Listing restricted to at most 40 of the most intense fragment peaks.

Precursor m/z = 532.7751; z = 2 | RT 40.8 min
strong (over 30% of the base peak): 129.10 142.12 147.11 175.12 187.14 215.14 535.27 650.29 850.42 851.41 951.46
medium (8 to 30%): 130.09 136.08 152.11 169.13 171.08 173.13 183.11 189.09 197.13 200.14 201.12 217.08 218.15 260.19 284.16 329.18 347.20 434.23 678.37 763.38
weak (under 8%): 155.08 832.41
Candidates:
* ITSIDTSEAK | 99%
Modifications: none
Elemental formula: C44H77N11O19
Theoretical neutral mass: 1063.5397 Da
Intensity explained: 76%
From protein: Xanthine dehydrogenase/oxidase (Xdh, P22985)
Location: 617-626
Precursor neutral mass: 1063.536 Da
Order not fixed by the main ion series: none
Ions assigned:
m/z 129.10: y1-H2O
m/z 130.09: y1-NH3
m/z 147.11: y1
m/z 171.08: internal-TS-H2O
m/z 187.14: a2
m/z 189.09: internal-TS
m/z 197.13: b2-H2O
m/z 200.14: y2-H2O
m/z 201.12: y2-NH3
m/z 215.14: b2
m/z 217.08: internal-DT
m/z 218.15: y2
m/z 284.16: b3-H2O
m/z 329.18: y3-H2O
m/z 347.20: y3
m/z 434.23: y4
m/z 535.27: y5
m/z 650.29: y6
m/z 763.38: y7
m/z 832.41: y8-H2O
m/z 850.42: y8
m/z 951.46: y9

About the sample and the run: The sample originates from Rattus norvegicus. Protease: trypsin. Instrument | Q Exactive.